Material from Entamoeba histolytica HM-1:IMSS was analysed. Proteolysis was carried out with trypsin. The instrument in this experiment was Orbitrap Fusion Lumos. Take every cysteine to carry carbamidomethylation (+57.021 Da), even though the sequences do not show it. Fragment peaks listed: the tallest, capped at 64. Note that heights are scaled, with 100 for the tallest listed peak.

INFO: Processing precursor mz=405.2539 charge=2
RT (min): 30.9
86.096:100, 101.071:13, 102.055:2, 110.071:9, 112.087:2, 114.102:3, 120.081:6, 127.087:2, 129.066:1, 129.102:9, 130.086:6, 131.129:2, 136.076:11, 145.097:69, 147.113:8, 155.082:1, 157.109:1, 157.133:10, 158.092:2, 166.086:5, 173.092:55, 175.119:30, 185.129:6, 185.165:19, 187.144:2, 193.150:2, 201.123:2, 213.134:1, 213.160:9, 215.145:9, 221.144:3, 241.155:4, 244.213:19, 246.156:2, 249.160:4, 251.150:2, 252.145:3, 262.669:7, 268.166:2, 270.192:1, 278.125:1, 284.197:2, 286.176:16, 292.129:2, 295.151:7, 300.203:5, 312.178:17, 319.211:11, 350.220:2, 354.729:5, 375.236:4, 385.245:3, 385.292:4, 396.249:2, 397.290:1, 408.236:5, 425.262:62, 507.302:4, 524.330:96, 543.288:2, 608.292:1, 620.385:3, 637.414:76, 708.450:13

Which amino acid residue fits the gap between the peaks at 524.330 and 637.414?
A residue mass of 113.084, that of leucine or isoleucine (L/I), matches the observed gap of 113.084.

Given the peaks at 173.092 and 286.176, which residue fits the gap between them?
The observed gap, 113.084, agrees with the residue mass of leucine or isoleucine (L/I), 113.084.

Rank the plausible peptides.
  TAIVLHR [99%]

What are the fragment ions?
y1: 175.12
y2: 312.18
y3: 425.26
y4: 524.33
y4++: 262.67
y5: 637.41
y5++: 319.21
y6: 708.45
y6++: 354.73
b2: 173.09
b3: 286.18
b4: 385.25
y1-H2O: 157.11
y1-NH3: 158.09
y2-NH3: 295.15
y3-NH3: 408.24
y4-NH3: 507.30
y5-NH3: 620.39
b2-H2O: 155.08
b3-H2O: 268.17
a2: 145.10
parent-H2O++: 396.25
internal AI-CO: 157.13
internal AI: 185.13
internal IV-CO: 185.17
internal IV: 213.16
internal LH: 251.15
internal AIV: 284.20
internal VLH: 350.22
imm L/I: 86.10
imm H: 110.07
imm R-NH3: 112.09

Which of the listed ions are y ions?
y1, y2, y3, y4, y5 and y6.

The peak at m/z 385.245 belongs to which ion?
The identity of the m/z 385.245 peak is b4: the first 4 residues (TAIV), charge 1+.

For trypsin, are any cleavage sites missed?
No.

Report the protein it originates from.
EF-hand calcium-binding domain containing protein (EHI_197510, C4LVG7), residues 198 to 204.